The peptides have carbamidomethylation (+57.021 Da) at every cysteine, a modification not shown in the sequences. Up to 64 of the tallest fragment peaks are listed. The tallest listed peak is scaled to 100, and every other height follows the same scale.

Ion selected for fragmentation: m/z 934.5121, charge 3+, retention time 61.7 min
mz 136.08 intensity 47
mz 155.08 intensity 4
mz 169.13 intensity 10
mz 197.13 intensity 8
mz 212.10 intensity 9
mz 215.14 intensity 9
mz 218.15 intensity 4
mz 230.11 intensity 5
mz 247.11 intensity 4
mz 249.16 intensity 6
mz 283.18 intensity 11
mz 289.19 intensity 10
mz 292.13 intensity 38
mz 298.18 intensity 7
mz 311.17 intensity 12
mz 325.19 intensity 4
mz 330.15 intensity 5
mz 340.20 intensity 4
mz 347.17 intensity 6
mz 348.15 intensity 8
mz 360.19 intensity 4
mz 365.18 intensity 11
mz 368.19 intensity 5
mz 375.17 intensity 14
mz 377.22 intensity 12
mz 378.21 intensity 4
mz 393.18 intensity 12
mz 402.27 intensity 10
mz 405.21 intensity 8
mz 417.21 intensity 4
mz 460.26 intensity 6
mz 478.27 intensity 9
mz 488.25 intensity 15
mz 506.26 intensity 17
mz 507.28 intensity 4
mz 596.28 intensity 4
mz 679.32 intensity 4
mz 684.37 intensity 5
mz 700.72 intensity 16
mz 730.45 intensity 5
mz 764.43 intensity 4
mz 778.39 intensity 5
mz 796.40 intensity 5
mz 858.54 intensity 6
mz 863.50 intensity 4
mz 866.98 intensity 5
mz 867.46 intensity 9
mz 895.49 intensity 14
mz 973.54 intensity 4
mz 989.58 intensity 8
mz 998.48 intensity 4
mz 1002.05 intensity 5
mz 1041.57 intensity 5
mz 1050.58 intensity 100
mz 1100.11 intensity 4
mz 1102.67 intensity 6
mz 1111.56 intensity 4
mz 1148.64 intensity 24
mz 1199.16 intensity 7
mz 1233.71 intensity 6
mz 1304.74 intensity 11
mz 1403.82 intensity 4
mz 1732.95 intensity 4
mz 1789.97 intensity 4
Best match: AGYITPVPGGVGPMTVAMLMKNTIIAAK
Confidence: 0.99
Modified residues: none
Formula: C126H213N31O34S3
Monoisotopic mass: 2800.5053 Da
Precursor error: +3.3 ppm
Species: Homo sapiens
Precursor neutral mass: 2800.514 Da
Residues whose order the peaks leave open: A1-Y3, G10-V11, P13-T15, N22-I24, A27-K28
Interpreted peaks: 218.15: y2 | 289.19: y3 | 402.27: y4 | 730.45: y7 | 858.54: y8 | 989.58: y9 | 1102.67: y10 | 1233.71: y11 | 1304.74: y12 | 1403.82: y13 | 1732.95: y16 | 866.98: y16++ | 1789.97: y17 | 895.49: y17++ | 973.54: y19++ | 1002.05: y20++ | 1050.58: y21++ | 1100.11: y22++ | 1148.64: y23++ | 1199.16: y24++ | 292.13: b3 | 405.21: b4 | 506.26: b5 | 1041.57: y21-H2O++ | 488.25: b5-H2O | 684.37: b7-H2O | 377.22: a4 | 478.27: a5 | 155.08: int(PG) | 169.13: int(PV-CO) | 197.13: int(PV) | 212.10: int(PGG) | 215.14: int(IT) | 298.18: int(TPV) | 311.17: int(VPGG) | 368.19: int(PGGVG) | 136.08: imm. Y

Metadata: The analysed material came from Homo sapiens. Proteolysis was carried out with trypsin. Fragmentation = HCD.